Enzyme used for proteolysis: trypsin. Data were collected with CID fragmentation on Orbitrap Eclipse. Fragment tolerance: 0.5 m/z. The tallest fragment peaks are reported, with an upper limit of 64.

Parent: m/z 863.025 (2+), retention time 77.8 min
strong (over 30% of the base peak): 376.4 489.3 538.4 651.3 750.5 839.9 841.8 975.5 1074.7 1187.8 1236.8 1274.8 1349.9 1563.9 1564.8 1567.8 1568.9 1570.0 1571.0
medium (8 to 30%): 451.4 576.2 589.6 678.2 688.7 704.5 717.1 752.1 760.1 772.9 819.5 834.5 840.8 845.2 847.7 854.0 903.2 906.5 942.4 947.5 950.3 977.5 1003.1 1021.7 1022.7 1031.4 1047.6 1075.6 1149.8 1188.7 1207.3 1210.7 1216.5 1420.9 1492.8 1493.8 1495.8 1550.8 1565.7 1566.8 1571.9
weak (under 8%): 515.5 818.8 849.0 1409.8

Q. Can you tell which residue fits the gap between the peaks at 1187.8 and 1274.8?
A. The distance between the peaks is 87.0, which fits the residue mass of serine (S), 87.0.

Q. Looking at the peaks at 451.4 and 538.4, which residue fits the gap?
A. The observed gap, 87.0, agrees with the residue mass of serine (S), 87.0.

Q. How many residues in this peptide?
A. Number of residues: 11.

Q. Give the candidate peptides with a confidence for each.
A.
#1 (tmtpro)-AISQS(fo)GVVISK(tmtpro) (0.90)

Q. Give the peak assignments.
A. 451.4 y1 | 538.4 y2 | 651.3 y3 | 750.5 y4 | 1021.7 y7 | 1149.8 y8 | 1236.8 y9 | 1349.9 y10 | 376.4 b1 | 489.3 b2 | 704.5 b4 | 819.5 b5 | 975.5 b7 | 1074.7 b8 | 1187.8 b9 | 1274.8 b10 | 854.0 precursor-H2O++ | 1075.6 b8 M+1 | 1188.7 b9 M+1